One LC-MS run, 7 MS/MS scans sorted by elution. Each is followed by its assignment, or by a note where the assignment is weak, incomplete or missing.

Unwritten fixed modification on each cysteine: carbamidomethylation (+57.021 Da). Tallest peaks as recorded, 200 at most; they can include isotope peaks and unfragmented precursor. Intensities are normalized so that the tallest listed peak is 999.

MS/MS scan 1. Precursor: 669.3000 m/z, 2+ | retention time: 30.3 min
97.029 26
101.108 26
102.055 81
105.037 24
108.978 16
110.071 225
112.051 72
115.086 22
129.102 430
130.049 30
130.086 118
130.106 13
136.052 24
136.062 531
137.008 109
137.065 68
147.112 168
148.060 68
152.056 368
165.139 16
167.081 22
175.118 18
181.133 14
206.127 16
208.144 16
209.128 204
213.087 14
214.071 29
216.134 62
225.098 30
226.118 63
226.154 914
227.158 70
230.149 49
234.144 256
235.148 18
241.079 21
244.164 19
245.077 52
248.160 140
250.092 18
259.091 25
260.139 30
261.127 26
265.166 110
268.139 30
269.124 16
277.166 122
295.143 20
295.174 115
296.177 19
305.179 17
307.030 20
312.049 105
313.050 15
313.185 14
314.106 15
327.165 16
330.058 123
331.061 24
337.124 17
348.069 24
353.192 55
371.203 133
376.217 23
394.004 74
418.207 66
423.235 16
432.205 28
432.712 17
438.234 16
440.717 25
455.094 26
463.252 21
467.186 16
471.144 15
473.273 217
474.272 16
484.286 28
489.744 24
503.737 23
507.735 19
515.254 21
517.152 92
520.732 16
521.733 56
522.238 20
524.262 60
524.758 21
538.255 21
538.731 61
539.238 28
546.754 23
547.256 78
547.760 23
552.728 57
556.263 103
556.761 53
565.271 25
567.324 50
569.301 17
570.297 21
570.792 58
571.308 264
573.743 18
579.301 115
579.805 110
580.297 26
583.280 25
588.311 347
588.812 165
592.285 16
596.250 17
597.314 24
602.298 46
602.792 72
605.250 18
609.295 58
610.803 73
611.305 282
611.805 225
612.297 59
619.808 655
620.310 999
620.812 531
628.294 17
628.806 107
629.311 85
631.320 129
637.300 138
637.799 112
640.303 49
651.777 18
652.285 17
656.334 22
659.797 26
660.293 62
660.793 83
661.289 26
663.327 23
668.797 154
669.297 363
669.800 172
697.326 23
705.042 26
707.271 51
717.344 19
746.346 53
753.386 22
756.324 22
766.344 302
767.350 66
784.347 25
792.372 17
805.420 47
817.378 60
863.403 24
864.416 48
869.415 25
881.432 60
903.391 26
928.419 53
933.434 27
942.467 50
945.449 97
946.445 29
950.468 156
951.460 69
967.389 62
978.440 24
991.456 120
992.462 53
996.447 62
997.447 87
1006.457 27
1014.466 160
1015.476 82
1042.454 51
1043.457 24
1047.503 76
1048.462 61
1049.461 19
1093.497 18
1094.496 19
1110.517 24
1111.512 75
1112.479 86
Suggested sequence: KPS[Phospho]QADM[Oxidation]LHSK
Estimated confidence: 99%
Chemical formula: C52H89N16O21PS; Calculated monoisotopic mass: 1336.5847 Da
What each peak is:
147.112: y1
234.144: y2
371.203: y3
484.286: y4
631.320: y5
746.346: y6
817.378: y7
945.449: y8
605.250: y10 2+
226.154: b2
707.271: b6
967.389: b8
552.728: b9 2+
596.250: b10 2+
129.102: y1-H2O
130.086: y1-NH3
216.134: y2-H2O
353.192: y3-H2O
567.324: y5-CH4SO
753.386: y7-CH4SO
928.419: y8-NH3
1014.466: y9-H3PO4
507.735: y9-H3PO4 2+
1111.512: y10-H3PO4
556.263: y10-H3PO4 2+
208.144: b2-H2O
209.128: b2-NH3
295.174: b3-H3PO4
423.235: b4-H3PO4
609.295: b6-H3PO4
869.415: b8-H3PO4
903.391: b8-CH4SO
503.737: b9-H3PO4 2+
1093.497: b10-H3PO4
547.256: b10-H3PO4 2+
101.108: a1
620.310: p-H3PO4 2+
637.300: p-CH4SO 2+
660.293: p-H2O 2+
669.297: p 2+
110.071: Imm-H
130.106: y1-H2O iso1
227.158: b2 iso1
235.148: y2 iso1
296.177: b3-H3PO4 iso1
547.760: b10-H3PO4 2+ iso1
556.761: y10-H3PO4 2+ iso1
620.812: p-H3PO4 2+ iso1
637.799: p-CH4SO 2+ iso1
660.793: p-H2O 2+ iso1
661.289: p-H2O 2+ iso2
669.800: p 2+ iso1
946.445: y8 iso1
1015.476: y9-H3PO4 iso1
1094.496: b10-H3PO4 iso1

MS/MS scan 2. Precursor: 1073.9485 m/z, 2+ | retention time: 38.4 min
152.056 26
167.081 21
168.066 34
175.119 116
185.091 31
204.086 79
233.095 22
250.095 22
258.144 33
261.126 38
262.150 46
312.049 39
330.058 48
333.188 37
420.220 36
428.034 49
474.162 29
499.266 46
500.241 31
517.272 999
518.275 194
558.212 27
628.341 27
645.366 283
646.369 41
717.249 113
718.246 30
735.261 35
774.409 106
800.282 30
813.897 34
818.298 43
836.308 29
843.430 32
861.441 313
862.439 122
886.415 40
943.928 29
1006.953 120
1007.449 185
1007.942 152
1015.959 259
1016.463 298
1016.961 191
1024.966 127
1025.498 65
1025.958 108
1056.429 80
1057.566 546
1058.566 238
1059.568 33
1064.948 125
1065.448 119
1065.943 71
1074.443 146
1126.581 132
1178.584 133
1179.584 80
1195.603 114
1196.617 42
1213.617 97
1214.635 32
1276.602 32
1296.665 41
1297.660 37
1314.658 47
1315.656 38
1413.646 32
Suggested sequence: EMSGSNETSS[Phospho]PVSEKPSASR
Estimated confidence: 98%
Chemical formula: C81H136N25O39PS; Calculated monoisotopic mass: 2145.8886 Da
What each peak is:
175.119: y1
262.150: y2
333.188: y3
420.220: y4
517.272: y5
645.366: y6
774.409: y7
861.441: y8
1057.566: y10
735.261: b7
836.308: b8
499.266: y5-H2O
500.241: y5-NH3
628.341: y6-NH3
843.430: y8-H2O
1126.581: y11-H3PO4
1213.617: y12-H3PO4
1314.658: y13-H3PO4
474.162: b5-H2O
717.249: b7-H2O
818.298: b8-H2O
233.095: a2
1024.966: p-H3PO4 2+
1064.948: p-H2O 2+
167.081: PS-H2O internal
185.091: PS internal
258.144: EK internal
518.275: y5 iso1
646.369: y6 iso1
718.246: b7-H2O iso1
862.439: y8 iso1
1058.566: y10 iso1
1059.568: y10 iso2
1065.448: p-H2O 2+ iso1
1065.943: p-H2O 2+ iso2
1315.656: y13-H3PO4 iso1

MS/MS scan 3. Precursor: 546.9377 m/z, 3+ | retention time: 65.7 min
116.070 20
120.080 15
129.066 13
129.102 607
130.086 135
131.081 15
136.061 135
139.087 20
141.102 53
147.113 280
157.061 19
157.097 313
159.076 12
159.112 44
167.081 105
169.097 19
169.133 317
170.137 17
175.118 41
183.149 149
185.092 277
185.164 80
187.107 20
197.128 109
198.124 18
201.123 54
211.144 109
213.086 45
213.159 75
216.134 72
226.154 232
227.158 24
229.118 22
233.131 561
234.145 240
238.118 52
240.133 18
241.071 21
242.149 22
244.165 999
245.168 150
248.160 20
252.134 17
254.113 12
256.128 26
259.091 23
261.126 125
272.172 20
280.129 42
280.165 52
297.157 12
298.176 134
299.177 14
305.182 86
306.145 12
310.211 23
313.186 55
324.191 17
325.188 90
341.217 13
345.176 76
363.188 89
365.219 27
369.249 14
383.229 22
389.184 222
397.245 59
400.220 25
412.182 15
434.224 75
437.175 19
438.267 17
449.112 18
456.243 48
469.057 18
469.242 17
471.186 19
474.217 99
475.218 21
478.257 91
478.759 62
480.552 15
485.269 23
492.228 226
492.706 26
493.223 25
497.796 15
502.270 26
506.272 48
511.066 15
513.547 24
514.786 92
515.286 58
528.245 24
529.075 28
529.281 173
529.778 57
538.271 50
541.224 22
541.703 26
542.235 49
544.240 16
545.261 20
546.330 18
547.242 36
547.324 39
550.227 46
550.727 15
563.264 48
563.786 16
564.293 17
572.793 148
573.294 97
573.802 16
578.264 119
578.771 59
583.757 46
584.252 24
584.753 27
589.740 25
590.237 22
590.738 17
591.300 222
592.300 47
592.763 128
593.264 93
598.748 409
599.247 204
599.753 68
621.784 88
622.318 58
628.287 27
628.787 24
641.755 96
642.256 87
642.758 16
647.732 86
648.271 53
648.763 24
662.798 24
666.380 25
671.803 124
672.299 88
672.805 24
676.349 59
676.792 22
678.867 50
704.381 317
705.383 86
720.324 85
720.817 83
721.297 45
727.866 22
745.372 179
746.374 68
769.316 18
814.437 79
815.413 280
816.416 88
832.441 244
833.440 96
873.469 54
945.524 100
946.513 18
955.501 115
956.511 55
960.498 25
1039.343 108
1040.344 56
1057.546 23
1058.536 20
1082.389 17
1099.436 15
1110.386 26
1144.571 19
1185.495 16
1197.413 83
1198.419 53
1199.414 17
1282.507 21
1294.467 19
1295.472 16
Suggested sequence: SPLVSPSKS[Phospho]LEEGTK
Estimated confidence: 95%
Chemical formula: C67H116N17O28P; Calculated monoisotopic mass: 1637.7913 Da; Protein: Adducin 2 (ADD2, F7CGX1)
What each peak is:
147.113: y1
248.160: y2
305.182: y3
434.224: y4
563.264: y5
676.349: y6
578.264: y10 2+
621.784: y11 2+
727.866: y13 2+
185.092: b2
298.176: b3
397.245: b4
129.102: y1-H2O
130.086: y1-NH3
116.070: y2-NH3 2+
545.261: y5-H2O
745.372: y7-H3PO4
873.469: y8-H3PO4
960.498: y9-H3PO4
1057.546: y10-H3PO4
529.281: y10-H3PO4 2+
1144.571: y11-H3PO4
572.793: y11-H3PO4 2+
662.798: y12-NH3 2+
678.867: y13-H3PO4 2+
167.081: b2-H2O
280.165: b3-H2O
1058.536: b10-H2O
157.097: a2
369.249: a4
310.211: PLV internal
313.186: PSK internal
400.220: SPSK internal
299.177: b3 iso1
529.778: y10-H3PO4 2+ iso1
573.294: y11-H3PO4 2+ iso1
578.771: y10 2+ iso1
746.374: y7-H3PO4 iso1

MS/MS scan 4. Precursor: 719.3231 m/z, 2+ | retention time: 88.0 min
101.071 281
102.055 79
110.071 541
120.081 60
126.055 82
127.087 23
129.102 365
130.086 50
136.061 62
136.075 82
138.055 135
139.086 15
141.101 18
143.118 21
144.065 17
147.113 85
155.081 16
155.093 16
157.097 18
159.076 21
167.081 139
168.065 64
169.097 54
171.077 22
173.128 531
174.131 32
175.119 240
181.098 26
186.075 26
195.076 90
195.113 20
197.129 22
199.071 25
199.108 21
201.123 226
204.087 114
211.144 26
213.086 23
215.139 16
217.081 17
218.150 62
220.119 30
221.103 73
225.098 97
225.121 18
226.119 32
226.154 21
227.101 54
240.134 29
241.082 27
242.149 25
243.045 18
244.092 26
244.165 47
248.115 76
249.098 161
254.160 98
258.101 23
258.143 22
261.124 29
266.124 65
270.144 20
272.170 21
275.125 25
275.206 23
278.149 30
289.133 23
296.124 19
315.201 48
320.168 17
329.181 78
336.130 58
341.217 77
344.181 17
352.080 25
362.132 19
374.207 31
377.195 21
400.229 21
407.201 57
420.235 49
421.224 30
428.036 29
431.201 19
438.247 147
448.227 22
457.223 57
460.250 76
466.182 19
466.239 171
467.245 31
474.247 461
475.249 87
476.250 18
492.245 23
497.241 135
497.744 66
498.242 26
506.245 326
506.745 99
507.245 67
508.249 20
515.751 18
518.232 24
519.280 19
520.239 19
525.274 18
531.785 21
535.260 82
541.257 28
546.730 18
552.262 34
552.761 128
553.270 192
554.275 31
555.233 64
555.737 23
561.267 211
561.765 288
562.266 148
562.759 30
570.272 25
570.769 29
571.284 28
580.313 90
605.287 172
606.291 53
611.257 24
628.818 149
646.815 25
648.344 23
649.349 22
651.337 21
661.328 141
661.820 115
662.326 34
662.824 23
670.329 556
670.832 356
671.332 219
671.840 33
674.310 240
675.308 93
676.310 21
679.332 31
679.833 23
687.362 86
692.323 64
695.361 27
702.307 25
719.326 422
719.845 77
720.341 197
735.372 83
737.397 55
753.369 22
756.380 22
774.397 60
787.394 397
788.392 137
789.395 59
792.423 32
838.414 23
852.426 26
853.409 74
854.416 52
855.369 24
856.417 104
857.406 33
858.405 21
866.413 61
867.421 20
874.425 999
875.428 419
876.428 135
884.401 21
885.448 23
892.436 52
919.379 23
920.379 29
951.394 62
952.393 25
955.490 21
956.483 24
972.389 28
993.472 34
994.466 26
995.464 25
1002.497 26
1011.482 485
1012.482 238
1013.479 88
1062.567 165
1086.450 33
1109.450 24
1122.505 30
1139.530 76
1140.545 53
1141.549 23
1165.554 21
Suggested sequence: SIQHSIS[Phospho]MPAMR
Estimated confidence: 98%
Chemical formula: C56H97N18O20PS2; Calculated monoisotopic mass: 1436.6306 Da
What each peak is:
175.119: y1
377.195: y3
474.247: y4
605.287: y5
1109.450: y9
555.233: y9 2+
201.123: b2
329.181: b3
466.239: b4
553.270: b5
289.133: y2-NH3
457.223: y4-NH3
674.310: y6-H3PO4
787.394: y7-H3PO4
874.425: y8-H3PO4
1011.482: y9-H3PO4
506.245: y9-H3PO4 2+
1139.530: y10-H3PO4
570.272: y10-H3PO4 2+
448.227: b4-H2O
535.260: b5-H2O
648.344: b6-H2O
735.372: b7-H3PO4
866.413: b8-H3PO4
1165.554: b11-H3PO4
173.128: a2
438.247: a4
525.274: a5
670.329: p-H3PO4 2+
141.101: PA-CO internal
169.097: PA internal
225.098: HS internal
242.149: IQ internal
266.124: QH internal
101.071: Imm-Q
110.071: Imm-H
174.131: a2 iso1
467.245: b4 iso1
475.249: y4 iso1
476.250: y4 iso2
506.745: y9-H3PO4 2+ iso1
507.245: y9-H3PO4 2+ iso2
554.275: b5 iso1
555.737: y9 2+ iso1
570.769: y10-H3PO4 2+ iso1
606.291: y5 iso1
670.832: p-H3PO4 2+ iso1
671.332: p-H3PO4 2+ iso2
671.840: p-H3PO4 2+ iso3
675.308: y6-H3PO4 iso1
676.310: y6-H3PO4 iso2
788.392: y7-H3PO4 iso1
789.395: y7-H3PO4 iso2
867.421: b8-H3PO4 iso1
875.428: y8-H3PO4 iso1
876.428: y8-H3PO4 iso2
1012.482: y9-H3PO4 iso1
1013.479: y9-H3PO4 iso2

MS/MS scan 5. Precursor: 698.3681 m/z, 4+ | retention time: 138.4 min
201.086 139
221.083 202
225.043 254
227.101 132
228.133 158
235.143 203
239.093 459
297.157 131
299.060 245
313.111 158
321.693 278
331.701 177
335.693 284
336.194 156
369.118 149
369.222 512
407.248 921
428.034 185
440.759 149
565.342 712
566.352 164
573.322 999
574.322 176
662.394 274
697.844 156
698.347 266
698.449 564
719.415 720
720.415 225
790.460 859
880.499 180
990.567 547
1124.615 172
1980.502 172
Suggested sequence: RHLPS[Phospho]PPLTQEVDLHSIAGPPVPPR
Estimated confidence: 90%
Chemical formula: C122H197N36O37P; Calculated monoisotopic mass: 2789.4378 Da
What each peak is:
369.222: y3
565.342: y5
662.394: y6
331.701: y6 2+
719.415: y7
990.567: y10
407.248: b3
573.322: b5-H3PO4
335.693: b6-H3PO4 2+
440.759: b8-H3PO4 2+
336.194: b6-H3PO4 2+ iso1
574.322: b5-H3PO4 iso1
720.415: y7 iso1

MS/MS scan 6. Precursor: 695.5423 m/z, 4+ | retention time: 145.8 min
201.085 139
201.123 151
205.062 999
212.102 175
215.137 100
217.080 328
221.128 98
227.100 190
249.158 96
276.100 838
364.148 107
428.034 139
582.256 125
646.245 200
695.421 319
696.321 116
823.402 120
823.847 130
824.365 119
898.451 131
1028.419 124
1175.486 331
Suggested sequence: M[Oxidation]GAPESGLAEYLFDKHTLGDS[Phospho]DNES
Estimated confidence: 20%
Also possible: M[Oxidation]GAPESGLAEYLFDKHTLGDSDNES[Phospho] (20%); M[Oxidation]GAPESGLAEYLFDKHT[Phospho]LGDSDNES (10%); M[Oxidation]GAPES[Phospho]GLAEYLFDKHTLGDSDNES (5%); anything else (45%)
What each peak is under the best match:
205.062: b2
276.100: b3
646.245: b7
217.080: y2-H2O
212.102: b3-CH4SO
582.256: b7-CH4SO
201.085: AE internal
215.137: TL internal
364.148: AEY internal

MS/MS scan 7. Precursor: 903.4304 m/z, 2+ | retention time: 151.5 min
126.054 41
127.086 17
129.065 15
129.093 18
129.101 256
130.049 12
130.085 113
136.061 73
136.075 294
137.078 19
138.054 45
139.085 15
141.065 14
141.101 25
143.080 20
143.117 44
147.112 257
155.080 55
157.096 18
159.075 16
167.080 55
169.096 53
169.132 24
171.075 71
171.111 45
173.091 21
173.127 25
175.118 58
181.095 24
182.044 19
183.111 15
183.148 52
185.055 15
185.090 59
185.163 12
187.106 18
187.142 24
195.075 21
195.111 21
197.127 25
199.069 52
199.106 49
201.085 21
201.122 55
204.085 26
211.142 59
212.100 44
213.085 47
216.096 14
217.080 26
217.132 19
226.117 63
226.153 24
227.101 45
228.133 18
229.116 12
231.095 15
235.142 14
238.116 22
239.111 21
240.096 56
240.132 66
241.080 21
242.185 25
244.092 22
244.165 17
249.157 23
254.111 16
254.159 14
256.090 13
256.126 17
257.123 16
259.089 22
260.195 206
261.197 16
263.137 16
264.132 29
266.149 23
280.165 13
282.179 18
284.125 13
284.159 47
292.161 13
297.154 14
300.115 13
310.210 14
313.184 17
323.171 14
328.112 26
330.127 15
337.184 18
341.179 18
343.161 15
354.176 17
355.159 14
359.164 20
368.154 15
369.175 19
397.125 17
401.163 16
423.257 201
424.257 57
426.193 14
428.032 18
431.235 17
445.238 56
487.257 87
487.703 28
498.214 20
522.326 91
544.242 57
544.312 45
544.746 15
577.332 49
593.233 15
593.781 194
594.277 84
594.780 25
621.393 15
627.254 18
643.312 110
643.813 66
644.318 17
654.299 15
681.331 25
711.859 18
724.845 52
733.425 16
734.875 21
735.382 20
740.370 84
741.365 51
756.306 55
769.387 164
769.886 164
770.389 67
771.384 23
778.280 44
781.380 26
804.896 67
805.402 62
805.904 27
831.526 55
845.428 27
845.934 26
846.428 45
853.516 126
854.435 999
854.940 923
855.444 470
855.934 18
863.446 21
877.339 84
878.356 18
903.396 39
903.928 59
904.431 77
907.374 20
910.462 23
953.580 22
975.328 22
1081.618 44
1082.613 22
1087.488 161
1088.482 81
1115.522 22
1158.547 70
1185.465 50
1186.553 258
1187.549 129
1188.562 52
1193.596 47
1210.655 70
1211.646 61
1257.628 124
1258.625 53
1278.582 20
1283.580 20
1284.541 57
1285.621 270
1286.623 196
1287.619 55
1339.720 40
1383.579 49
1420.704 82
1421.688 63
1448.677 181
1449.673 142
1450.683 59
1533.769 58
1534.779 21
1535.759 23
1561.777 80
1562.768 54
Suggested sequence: EPPSSS[Phospho]RLETQRNPK
Estimated confidence: 60%
Also possible: EPPSSSRLET[Phospho]QRNPK (25%); anything else (15%)
What each peak is under the best match:
147.112: y1
244.165: y2
227.101: b2
498.214: b5
1448.677: b12
129.101: y1-H2O
130.085: y1-NH3
341.179: y3-NH3
1210.655: y10-H3PO4
1561.777: b14-H3PO4
781.380: b14-H3PO4 2+
199.106: a2
854.435: p-H3PO4 2+
369.175: PPSS internal
854.940: p-H3PO4 2+ iso1
855.444: p-H3PO4 2+ iso2
1449.673: b12 iso1
1450.683: b12 iso2
1562.768: b14-H3PO4 iso1

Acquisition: The study's record names Macaca mulatta and Rattus norvegicus. Sample conditions: material: dorsolateral prefrontal cortex; time: 28.6 years of age; age group: aged; extract: heat-stable fraction, TiO2 phosphopeptide enrichment. The proteins underwent trypsin digestion. Acquired on Q Exactive.